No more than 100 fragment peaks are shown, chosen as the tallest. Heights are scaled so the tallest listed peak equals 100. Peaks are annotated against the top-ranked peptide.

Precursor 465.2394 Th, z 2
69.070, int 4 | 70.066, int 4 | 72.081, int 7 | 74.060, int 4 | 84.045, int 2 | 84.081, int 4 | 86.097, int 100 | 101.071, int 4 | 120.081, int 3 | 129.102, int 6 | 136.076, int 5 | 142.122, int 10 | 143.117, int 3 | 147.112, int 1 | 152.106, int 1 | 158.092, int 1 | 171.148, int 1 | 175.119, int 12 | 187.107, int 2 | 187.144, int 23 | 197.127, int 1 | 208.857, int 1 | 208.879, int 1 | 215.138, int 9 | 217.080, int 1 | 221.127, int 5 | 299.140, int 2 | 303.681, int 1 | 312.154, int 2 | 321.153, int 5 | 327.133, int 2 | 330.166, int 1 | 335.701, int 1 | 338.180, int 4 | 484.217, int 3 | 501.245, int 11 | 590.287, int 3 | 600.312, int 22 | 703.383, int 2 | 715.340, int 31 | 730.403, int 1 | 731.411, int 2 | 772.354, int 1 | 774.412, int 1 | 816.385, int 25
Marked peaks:
imm L/I: 86.097
y5: 715.340
y6: 816.385
a2: 187.144
y4: 600.312
y1: 175.119
y3: 501.245
b2: 215.138
imm V: 72.081
y2-NH3: 321.153
imm Y: 136.076
y2: 338.180
imm T: 74.060
y3-NH3: 484.217
b3-H2O: 312.154
int. YY-CO: 299.140
int. YY: 327.133
y1-NH3: 158.092
int. TD: 217.080
b2-H2O: 197.127
b3: 330.166
Leading candidate: ITDVYYR, probability 99%
Formula: C43H64N10O13 | Theoretical neutral mass: 928.4654 Da | Mass error: -1.3 ppm | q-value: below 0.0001 | Precursor neutral mass: 928.464 Da | Stretches of unproven order: none

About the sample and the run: The origin of the sample is Burkholderia sp. H5.7(2011). Recorded for this sample: strain: SRS-46; genome: SAMN08567954; material: cells; treatment: uranyl nitrate; dose: 1000 µM uranium; time: 1 day; medium: 4 M medium with 0.04% yeast extract. Enzyme: trypsin. Mass spectrometer used: Q Exactive.